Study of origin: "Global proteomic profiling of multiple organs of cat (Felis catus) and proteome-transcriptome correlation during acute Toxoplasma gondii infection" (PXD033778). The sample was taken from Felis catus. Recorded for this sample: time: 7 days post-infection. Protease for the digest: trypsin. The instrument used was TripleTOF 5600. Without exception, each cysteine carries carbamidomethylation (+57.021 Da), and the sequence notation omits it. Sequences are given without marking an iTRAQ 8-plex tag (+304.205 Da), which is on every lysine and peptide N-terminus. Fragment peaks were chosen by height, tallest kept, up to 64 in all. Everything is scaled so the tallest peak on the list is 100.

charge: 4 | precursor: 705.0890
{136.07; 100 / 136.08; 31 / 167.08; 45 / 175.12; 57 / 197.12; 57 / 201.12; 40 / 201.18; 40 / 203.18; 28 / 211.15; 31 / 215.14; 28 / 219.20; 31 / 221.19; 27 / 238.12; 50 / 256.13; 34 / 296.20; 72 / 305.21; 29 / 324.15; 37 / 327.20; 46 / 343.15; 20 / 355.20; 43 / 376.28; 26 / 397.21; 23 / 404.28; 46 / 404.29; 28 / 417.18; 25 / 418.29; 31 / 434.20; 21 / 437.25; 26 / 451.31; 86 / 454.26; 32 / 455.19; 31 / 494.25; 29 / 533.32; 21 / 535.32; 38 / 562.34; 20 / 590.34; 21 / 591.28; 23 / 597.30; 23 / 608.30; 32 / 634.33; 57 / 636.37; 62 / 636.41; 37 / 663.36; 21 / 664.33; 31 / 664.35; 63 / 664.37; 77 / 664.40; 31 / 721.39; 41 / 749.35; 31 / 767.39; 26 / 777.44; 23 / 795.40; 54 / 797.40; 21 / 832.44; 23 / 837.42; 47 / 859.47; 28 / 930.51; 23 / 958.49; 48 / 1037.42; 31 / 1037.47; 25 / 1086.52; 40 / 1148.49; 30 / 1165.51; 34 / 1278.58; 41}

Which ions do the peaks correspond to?
175.12: y1 +R | 434.20: y4 +SGD | 634.33: y6 +SL | 749.35: y7 +D | 1037.42: y10 +CGA | 1165.51: y11 +Q | 1278.58: y12 +L | 404.28: b1 +V | 535.32: b2 +M | 664.37: b3 +E | 795.40: b4 +M | 1086.52: b6 +YQ | 417.18: y4-17 | 636.37: a3 | 355.20: int PSAV | 136.07: imm. Y | 305.21: intact tag

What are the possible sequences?
VMEMYQPSAVVLQCGADSLSGDR (0.99)

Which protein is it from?
Histone deacetylase 2 (HDAC2, A0ABI7X931), residues 249 to 271.

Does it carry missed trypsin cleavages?
Missed cleavages: none.

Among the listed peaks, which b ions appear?
b1, b2, b3, b4 and b6.

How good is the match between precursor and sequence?
The theoretical m/z is 705.0935, which gives an error of -6.4 ppm.